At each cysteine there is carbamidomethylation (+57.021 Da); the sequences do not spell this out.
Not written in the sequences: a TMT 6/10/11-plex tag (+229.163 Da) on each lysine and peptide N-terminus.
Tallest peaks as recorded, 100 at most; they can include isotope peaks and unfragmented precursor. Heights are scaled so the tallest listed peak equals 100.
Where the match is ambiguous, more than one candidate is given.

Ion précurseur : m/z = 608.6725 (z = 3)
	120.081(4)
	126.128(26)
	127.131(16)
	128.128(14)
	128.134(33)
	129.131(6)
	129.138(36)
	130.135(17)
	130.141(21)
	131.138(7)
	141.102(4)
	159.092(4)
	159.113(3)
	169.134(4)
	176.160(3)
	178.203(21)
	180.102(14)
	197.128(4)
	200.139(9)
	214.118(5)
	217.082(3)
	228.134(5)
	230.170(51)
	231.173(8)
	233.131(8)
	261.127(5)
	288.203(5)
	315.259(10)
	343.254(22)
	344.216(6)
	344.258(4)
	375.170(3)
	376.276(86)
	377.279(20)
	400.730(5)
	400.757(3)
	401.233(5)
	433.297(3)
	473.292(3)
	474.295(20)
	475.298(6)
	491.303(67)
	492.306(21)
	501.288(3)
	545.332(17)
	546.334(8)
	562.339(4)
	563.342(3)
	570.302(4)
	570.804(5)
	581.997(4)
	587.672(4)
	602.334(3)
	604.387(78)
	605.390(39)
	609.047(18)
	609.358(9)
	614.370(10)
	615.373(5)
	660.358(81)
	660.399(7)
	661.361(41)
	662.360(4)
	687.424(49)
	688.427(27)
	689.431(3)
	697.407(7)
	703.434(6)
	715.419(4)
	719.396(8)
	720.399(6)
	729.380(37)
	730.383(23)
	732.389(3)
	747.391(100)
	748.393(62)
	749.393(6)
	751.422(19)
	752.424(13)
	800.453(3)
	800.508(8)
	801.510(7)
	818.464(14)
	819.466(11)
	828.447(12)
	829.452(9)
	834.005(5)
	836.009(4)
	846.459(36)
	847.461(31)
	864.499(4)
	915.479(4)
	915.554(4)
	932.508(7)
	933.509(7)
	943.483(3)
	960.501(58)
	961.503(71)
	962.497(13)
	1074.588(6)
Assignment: IMADSVNIM(ox)LDK
P(correct): 99%
Mods: oxidation on M9; Elemental formula: C73[13C]8H140N16[15N]2O24S2; Error: +1.0 ppm; Intensity explained: 82%; Bond coverage: 11 of 11; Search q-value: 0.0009; From protein: Cytochrome P450 4A14 (Cyp4a14, O35728); Residues: 158-169; Protein's organism: Mus musculus; Order taken from the database: none
Fragment annotation:
reporter ion	126.128
reporter ion	127.131
reporter ion	128.128
reporter ion	128.134
reporter ion	129.131
reporter ion	129.138
reporter ion	130.135
reporter ion	130.141
reporter ion	131.138
int(NI-CO)	200.139
int(VN)	214.118
int(NI)	228.134
cleaved tag	230.170
cleaved tag 13C	231.173
int(IM(ox)-CO)	233.131
int(IM(ox))	261.127
a1	315.259
b1	343.254
b1 13C	344.258
int(NIM(ox))	375.170
y1	376.276
y1 13C	377.279
y2-H2O	473.292
b2	474.295
b2 13C	475.298
y2	491.303
y2 13C	492.306
b3	545.332
b3 13C	546.334
y3	604.387
y3 13C	605.390
b4	660.358
b4 13C	661.361
b4 13C2	662.360
y4-CH4SO	687.424
y4-CH4SO 13C	688.427
y4-CH4SO 13C2	689.431
a5	719.396
a5 13C	720.399
b5-H2O	729.380
b5-H2O 13C	730.383
b5	747.391
b5 13C	748.393
b5 13C2	749.393
y4	751.422
y4 13C	752.424
y5-CH4SO	800.508
y5-CH4SO 13C	801.510
a6	818.464
a6 13C	819.466
b6-H2O	828.447
b6-H2O 13C	829.452
b6	846.459
b6 13C	847.461
y5	864.499
a7	932.508
a7 13C	933.509
b7-NH3	943.483
b7	960.501

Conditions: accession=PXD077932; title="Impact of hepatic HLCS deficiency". Species of origin: Mus musculus. Conditions of this sample: run type: fraction series; material: liver; genotype: Hlcs floxed; time: 24 h fasted; tmt mix: eGFP-injected control and iCre-injected Hlcs liver knockout; fraction: 8. Digestion: trypsin. Fragment spectra were generated by HCD and measured on Orbitrap Fusion Lumos.